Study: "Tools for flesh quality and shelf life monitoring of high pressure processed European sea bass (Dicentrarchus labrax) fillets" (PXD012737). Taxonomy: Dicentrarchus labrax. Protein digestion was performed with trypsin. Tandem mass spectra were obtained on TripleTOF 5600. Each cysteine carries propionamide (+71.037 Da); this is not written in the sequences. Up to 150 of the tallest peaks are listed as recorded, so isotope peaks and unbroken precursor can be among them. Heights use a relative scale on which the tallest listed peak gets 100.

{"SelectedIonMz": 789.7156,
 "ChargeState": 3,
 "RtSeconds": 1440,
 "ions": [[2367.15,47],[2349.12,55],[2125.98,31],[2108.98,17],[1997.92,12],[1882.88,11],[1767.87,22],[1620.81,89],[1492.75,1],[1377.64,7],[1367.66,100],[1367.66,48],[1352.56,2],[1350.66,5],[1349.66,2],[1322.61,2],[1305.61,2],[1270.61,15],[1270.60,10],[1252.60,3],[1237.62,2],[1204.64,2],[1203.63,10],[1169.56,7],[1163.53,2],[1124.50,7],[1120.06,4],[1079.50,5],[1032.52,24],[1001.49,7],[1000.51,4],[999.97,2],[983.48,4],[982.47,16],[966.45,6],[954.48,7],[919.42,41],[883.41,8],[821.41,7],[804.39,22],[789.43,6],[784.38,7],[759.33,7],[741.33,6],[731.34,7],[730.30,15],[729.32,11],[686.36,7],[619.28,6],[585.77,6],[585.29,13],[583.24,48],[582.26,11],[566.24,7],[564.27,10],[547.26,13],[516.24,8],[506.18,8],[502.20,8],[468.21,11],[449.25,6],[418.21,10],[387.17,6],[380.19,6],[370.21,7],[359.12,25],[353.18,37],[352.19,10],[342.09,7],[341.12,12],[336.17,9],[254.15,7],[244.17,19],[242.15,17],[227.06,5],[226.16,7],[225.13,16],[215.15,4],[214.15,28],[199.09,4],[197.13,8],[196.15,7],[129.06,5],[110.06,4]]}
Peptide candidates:
  QIQDDFPGVPTHLDSAVECPK | 0.99
Molecular formula: C103H159N27O35S; Mass error: +1.6 ppm; Matched intensity: 65%; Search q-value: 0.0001; Stretches of unproven order: P7-V9, S15-V17, P20-K21
Marked peaks: int. VP (197.13) | a(2) (214.15) | b(2)-NH3 (225.13) | y(2)-H2O (226.16) | b(2) (242.15) | y(2) (244.17) | b(3)-H2O (352.19) | b(3)-NH3 (353.18) | int. QDD (359.12) | b(3) (370.21) | y(3) (418.21) | int. PTHL (449.25) | b(4)-NH3 (468.21) | y(4) (547.26) | b(5)-H2O (582.26) | b(5)-NH3 (583.24) | y(10)²⁺ (585.29) | b(6)-H2O (729.32) | b(6)-NH3 (730.30) | y(7) (804.39) | b(8)-H2O (883.41) | y(8) (919.42) | b(18)-H2O²⁺ (966.45) | b(9)-H2O (982.47) | b(9)-H2O M+1 (983.48) | y(9) (1032.52) | b(10)-H2O (1079.50) | y(20)²⁺ (1120.06) | y(10) (1169.56) | y(11)-H2O (1252.60) | y(11) (1270.61) | y(12)-H2O (1349.66) | y(12)-NH3 (1350.66) | y(12) (1367.66) | y(15) (1620.81) | y(16) (1767.87) | y(17) (1882.88) | y(18) (1997.92) | y(19)-NH3 (2108.98) | y(19) (2125.98)